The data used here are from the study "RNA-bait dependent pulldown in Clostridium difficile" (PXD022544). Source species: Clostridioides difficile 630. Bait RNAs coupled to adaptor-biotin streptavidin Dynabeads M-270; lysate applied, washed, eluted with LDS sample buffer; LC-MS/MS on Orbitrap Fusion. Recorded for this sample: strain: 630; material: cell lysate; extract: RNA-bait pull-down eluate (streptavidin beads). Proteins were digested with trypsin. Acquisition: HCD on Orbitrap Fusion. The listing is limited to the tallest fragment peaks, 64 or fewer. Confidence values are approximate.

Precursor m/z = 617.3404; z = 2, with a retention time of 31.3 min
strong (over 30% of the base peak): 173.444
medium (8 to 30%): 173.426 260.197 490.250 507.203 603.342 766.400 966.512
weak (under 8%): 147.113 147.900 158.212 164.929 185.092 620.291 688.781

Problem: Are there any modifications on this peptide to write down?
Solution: No modifications to list.

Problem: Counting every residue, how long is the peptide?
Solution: Residue count: 11.

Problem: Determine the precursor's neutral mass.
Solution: Mass (neutral) 1232.666 Da, computed as (m/z − 1.00728) × 2.

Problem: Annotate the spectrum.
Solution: 147.113 is y_1, 260.197 is y_2, 490.250 is y_4, 603.342 is y_5, 766.400 is y_6, 966.512 is y_8

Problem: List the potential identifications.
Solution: LGPSLYIDDIK
Confidence in the match: 0.99

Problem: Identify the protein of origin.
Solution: Metallo-hydrolase/oxidoreductase (CD630_06920, Q189N7), residues 37 to 47.

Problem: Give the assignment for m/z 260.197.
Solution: The m/z 260.197 peak is y_2, meaning the last 2 residues (IK), charge 1+.

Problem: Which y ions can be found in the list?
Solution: y1, y2, y4, y5, y6 and y8.